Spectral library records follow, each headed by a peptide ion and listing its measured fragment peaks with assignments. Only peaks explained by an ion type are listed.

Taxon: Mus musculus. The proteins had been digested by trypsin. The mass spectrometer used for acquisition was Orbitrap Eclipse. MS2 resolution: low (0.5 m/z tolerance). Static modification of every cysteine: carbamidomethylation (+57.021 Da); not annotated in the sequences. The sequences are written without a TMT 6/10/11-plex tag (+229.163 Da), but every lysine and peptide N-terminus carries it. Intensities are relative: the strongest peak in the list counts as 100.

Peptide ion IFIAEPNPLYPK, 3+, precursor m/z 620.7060
Peak: 237.3 / 9 = y2++
Peak: 315.3 / 6 = a1
Peak: 343.3 / 13 = b1
Peak: 376.3 / 28 = y1
Peak: 377.3 / 8 = y1 13C
Peak: 473.3 / 100 = y2
Peak: 474.3 / 30 = y2 13C
Peak: 490.3 / 20 = b2
Peak: 491.4 / 4 = b2 13C
Peak: 556.7 / 8 = b8++
Peak: 575.4 / 4 = a3
Peak: 603.5 / 25 = b3
Peak: 604.5 / 13 = b3 13C
Peak: 618.4 / 4 = y3-H2O
Peak: 636.4 / 32 = y3
Peak: 637.5 / 13 = y3 13C
Peak: 674.5 / 24 = b4
Peak: 675.5 / 11 = b4 13C
Peak: 749.5 / 4 = y4
Peak: 775.5 / 6 = a5
Peak: 803.5 / 50 = b5
Peak: 804.5 / 31 = b5 13C
Peak: 846.6 / 9 = y5
Peak: 847.6 / 6 = y5 13C
Peak: 900.6 / 4 = b6
Peak: 996.6 / 4 = b7-H2O
Peak: 997.6 / 10 = b7-NH3
Peak: 998.6 / 5 = b7-NH3 13C
Peak: 1014.6 / 34 = b7
Peak: 1015.6 / 27 = b7 13C
Estimated confidence: 99%

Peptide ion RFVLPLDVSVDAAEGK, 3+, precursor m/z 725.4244
Peak: 359.2 / 5 = y1-NH3
Peak: 373.3 / 6 = b4++
Peak: 376.3 / 8 = y1
Peak: 422.0 / 16 = b5++
Peak: 433.4 / 29 = y2
Peak: 478.5 / 5 = b6++
Peak: 516.4 / 4 = b2-NH3
Peak: 536.0 / 100 = b7++
Peak: 562.5 / 24 = y3
Peak: 585.5 / 14 = b8++
Peak: 629.2 / 18 = b9++
Peak: 633.3 / 18 = y4
Peak: 634.5 / 5 = y4 13C
Peak: 704.4 / 13 = y5
Peak: 717.5 / 4 = a4
Peak: 736.1 / 32 = b11++
Peak: 745.5 / 9 = b4
Peak: 819.4 / 21 = y6
Peak: 918.6 / 5 = y7
Peak: 1005.6 / 7 = y8
Peak: 1070.7 / 19 = b7
Peak: 1071.6 / 6 = b7 13C
Peak: 1104.6 / 4 = y9
Peak: 1238.7 / 5 = b9-H2O
Peak: 1256.7 / 4 = b9
Estimated confidence: 99%

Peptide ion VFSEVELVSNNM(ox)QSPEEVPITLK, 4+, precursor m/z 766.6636
Peak: 329.3 / 10 = b1
Peak: 376.3 / 56 = y1
Peak: 377.2 / 10 = y1 13C
Peak: 396.2 / 7 = b5++
Peak: 400.9 / 27 = y5++
Peak: 461.0 / 11 = b6++
Peak: 476.3 / 7 = b2
Peak: 489.4 / 34 = y2
Peak: 490.4 / 7 = y2 13C
Peak: 517.5 / 6 = b7++
Peak: 590.5 / 94 = y3
Peak: 591.6 / 24 = y3 13C
Peak: 692.4 / 38 = b4
Peak: 693.6 / 15 = b4 13C
Peak: 703.5 / 18 = y4
Peak: 704.4 / 7 = y4 13C
Peak: 791.5 / 32 = b5
Peak: 792.5 / 14 = b5 13C
Peak: 800.6 / 100 = y5
Peak: 801.6 / 38 = y5 13C
Peak: 920.5 / 83 = b6
Peak: 921.5 / 37 = b6 13C
Peak: 1033.6 / 47 = b7
Peak: 1034.6 / 24 = b7 13C
Peak: 1132.7 / 33 = b8 or b18++
Estimated confidence: 99%

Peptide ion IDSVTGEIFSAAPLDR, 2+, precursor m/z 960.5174
Peak: 273.1 / 14 = y2-NH3
Peak: 315.2 / 14 = a1
Peak: 343.1 / 32 = b1
Peak: 458.3 / 100 = b2
Peak: 459.3 / 37 = b2 13C
Peak: 483.2 / 32 = y4-NH3
Peak: 500.2 / 42 = y4
Peak: 501.4 / 17 = y4 13C
Peak: 545.3 / 42 = b3
Peak: 571.2 / 25 = y5
Peak: 616.5 / 25 = a4
Peak: 644.5 / 24 = b4
Peak: 745.6 / 22 = b5
Peak: 802.4 / 17 = b6
Peak: 931.5 / 30 = b7
Peak: 989.6 / 14 = y9
Peak: 1175.7 / 16 = y11
Estimated confidence: 99%